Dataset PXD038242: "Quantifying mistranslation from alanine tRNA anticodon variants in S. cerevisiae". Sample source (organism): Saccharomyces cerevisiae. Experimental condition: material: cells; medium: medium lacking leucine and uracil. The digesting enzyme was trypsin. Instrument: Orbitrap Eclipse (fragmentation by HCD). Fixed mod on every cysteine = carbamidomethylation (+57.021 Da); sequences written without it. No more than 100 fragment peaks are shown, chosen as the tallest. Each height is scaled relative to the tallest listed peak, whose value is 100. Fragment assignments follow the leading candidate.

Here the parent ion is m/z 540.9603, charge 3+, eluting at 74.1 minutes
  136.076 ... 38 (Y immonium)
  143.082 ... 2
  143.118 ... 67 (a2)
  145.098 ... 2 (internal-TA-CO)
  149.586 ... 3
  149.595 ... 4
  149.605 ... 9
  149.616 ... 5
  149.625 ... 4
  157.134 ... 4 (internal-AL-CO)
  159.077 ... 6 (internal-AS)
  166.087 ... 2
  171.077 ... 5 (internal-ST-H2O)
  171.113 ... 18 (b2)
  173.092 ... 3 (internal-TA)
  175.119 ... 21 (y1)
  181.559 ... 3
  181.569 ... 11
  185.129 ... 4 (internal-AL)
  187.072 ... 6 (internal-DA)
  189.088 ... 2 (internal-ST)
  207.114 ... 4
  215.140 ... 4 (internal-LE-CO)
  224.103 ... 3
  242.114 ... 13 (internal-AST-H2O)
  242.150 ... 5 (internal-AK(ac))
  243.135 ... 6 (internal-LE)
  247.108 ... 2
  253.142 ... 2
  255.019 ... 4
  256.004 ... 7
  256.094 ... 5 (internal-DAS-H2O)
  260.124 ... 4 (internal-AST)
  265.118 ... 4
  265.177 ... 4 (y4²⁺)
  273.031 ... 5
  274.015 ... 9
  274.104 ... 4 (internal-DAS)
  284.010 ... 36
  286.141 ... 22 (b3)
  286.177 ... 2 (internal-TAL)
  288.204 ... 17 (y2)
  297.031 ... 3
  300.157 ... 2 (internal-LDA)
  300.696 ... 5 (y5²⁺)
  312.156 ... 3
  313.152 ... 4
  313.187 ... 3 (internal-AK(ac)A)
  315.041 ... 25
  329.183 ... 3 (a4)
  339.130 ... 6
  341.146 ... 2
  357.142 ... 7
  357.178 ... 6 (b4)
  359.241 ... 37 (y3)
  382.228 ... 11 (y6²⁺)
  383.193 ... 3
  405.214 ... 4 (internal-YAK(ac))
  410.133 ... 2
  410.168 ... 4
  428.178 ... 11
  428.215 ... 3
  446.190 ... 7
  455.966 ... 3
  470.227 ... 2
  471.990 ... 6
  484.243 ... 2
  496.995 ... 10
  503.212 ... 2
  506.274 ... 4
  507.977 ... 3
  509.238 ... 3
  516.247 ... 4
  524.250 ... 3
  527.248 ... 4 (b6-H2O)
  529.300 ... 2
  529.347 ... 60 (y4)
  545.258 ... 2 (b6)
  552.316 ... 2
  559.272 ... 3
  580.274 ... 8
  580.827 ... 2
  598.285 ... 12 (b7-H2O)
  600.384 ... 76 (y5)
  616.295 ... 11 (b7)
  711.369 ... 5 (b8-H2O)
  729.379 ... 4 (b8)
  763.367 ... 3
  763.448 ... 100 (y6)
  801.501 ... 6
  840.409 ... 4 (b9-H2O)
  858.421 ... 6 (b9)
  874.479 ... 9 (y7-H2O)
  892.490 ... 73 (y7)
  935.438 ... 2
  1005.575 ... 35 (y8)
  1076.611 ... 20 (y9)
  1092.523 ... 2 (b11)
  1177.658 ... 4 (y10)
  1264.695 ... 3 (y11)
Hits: {"GLDASTALEYAK(ac)AIR": "secure, 99%"}
PTMs: acetylation on K12
Elemental formula: C71H117N19O24
Theoretical neutral mass: 1619.8519 Da
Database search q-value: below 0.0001
Source protein: Protein SNQ2 (SNQ2, P32568)
Position in protein: 338-352
Stretches of unproven order: G1-L2